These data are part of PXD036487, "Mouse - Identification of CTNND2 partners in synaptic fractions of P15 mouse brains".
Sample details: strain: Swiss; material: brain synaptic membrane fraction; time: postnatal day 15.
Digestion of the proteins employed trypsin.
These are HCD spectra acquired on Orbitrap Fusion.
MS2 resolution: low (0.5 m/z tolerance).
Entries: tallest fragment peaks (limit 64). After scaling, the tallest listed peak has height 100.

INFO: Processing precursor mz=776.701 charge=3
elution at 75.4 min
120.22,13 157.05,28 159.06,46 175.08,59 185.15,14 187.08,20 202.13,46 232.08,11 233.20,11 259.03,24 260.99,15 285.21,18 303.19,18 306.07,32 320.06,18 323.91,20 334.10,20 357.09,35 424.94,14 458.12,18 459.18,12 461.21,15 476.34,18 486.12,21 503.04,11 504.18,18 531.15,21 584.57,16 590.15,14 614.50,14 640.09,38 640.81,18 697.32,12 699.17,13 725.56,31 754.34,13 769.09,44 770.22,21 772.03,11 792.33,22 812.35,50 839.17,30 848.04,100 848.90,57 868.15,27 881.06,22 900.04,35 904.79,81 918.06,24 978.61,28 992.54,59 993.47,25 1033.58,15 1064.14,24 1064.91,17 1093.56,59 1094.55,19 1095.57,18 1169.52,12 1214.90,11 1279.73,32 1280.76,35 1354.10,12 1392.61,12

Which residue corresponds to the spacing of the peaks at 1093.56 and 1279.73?
Spacing 186.17 -> tryptophan (W), residue mass 186.08.

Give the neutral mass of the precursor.
The calculation (m/z − 1.00728) × 3 returns 2327.081 Da.

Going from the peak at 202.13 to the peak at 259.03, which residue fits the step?
Observed difference: 56.90. Matching residue: glycine (G). Residue mass: 57.02.

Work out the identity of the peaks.
848.04 [y15(2+)] | 904.79 [y16(2+)] | 992.54 [y8] | 1093.56 [y9] | 175.08 [y1] | 812.35 [y14(2+) or b16(2+)] | 202.13 [b2] | 159.06 [W immonium] | 769.09 [y13(2+) or b15(2+)] | 640.09 [y10(2+)] | 1279.73 [y10] | 725.56 [y12(2+)] | 839.17 [y15-18(2+)] | 157.05 [y1-18] | 993.47 [y8 M+1] | 1064.14 [y19(2+)] | 259.03 [b3] | 792.33 [b8 or y6] | 1094.55 [y9 M+1] | 303.19 [y2] | 504.18 [b5-17] | 285.21 [y2-18] | 185.15 [b2-17] | 120.22 [F immonium] | 1392.61 [y11] | 697.32 [y11(2+)]

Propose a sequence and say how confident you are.
SNGDFLASSGLWTAESDTWKR (99%)

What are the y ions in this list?
y1, y2, y8, y9, y10, y11, y12, y15, y16 and y19.

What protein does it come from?
Protein EVI2A (Evi2a, P20934), residues 170 to 190.

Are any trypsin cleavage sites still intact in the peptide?
1, after K20.